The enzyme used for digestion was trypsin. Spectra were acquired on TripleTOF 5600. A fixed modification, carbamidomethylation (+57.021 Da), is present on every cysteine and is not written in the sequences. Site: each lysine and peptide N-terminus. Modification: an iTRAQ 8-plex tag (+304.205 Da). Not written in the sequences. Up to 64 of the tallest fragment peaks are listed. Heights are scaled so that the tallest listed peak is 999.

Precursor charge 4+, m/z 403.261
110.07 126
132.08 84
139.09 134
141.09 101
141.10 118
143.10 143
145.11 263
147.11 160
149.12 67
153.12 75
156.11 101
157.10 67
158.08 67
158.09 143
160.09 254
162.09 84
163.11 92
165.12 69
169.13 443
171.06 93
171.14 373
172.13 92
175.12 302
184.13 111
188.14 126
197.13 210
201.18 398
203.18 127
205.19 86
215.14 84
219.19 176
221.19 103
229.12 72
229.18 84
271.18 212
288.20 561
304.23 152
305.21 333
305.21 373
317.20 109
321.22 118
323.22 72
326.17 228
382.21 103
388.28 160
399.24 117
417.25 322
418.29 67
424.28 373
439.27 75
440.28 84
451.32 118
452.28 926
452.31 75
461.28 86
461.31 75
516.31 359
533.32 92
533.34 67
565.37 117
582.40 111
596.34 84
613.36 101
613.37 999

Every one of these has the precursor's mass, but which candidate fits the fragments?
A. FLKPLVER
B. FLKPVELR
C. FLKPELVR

FLKPVELR, labeled B. Series b and y, matched ions: 5 for A, 7 for B and 5 for C.

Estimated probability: 99%
Identified fragments: {"452.28": "b1", "288.20": "y2", "424.28": "a1", "516.31": "y4", "417.25": "y3", "175.12": "y1", "326.17": "internal PVE", "271.18": "y2-NH3", "158.09": "y1-NH3", "399.24": "y3-H2O", "565.37": "b2", "613.36": "y5", "596.34": "y5-NH3"}